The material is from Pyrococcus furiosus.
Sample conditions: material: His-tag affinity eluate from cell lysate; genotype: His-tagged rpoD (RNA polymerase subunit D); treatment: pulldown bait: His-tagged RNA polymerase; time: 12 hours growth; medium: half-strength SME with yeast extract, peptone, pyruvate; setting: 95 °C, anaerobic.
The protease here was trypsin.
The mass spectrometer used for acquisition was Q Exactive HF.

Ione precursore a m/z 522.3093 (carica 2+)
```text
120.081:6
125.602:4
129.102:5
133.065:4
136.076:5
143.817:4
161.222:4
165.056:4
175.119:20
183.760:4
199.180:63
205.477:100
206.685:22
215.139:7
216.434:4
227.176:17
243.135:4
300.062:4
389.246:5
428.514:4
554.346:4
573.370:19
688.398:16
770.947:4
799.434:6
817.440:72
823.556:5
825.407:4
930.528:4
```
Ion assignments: 175.119 is y1 +R; 389.246 is y3 +TL; 573.370 is y5 +AL; 688.398 is y6 +D; 817.440 is y7 +E; 930.528 is y8 +I; 227.176 is b2 +II; 799.434 is y7-H2O; 199.180 is a2; 215.139 is int LT; 243.135 is int IE
Candidate sequences:
1. IIEDALTLR, very strong
Calculated monoisotopic mass: 1042.6023 Da
Error: +1.7 ppm
Intensity explained: 55%
Bonds covered: 6 of 8
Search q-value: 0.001
Protein: Mutt putative (PF1590, Q8U0J7)
Taxon: Pyrococcus furiosus
Measured neutral mass: 1042.604 Da